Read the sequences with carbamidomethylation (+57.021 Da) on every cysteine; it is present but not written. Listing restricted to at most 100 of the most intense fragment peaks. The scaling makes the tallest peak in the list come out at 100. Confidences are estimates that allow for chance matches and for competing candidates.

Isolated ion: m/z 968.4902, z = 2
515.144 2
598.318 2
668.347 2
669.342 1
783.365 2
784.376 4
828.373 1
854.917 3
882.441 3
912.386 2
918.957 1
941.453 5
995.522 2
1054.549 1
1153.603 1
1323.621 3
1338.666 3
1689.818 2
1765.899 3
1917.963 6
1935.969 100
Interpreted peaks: y5 at 668.35, y6 +D at 783.37, y7 +V at 882.44, y8 +L at 995.52, y11 +DDL at 1338.67, y14++ +QEL at 854.92, y15++ +Q at 918.96, b5 at 598.32, b7 +DD at 828.37, b8 +L at 941.45, b9 +L at 1054.55, b10 +V at 1153.60, precursor at 1935.97
Peptide: VQQELDDLLVDQDHLR
Posterior probability: 99%
Close rivals: none close
Modifications: none
Monoisotopic mass: 1934.9698 Da
Precursor mass error: -2.0 ppm
Share of listed intensity explained: 85%
Backbone bonds with an ion: 8 of 15
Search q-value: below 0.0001
From protein: Myosin-9 (LOC116046725, A0A8D0A284)
Location: 1436-1451

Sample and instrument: Peptides were generated by digestion with trypsin. Instrument of acquisition: timsTOF Pro.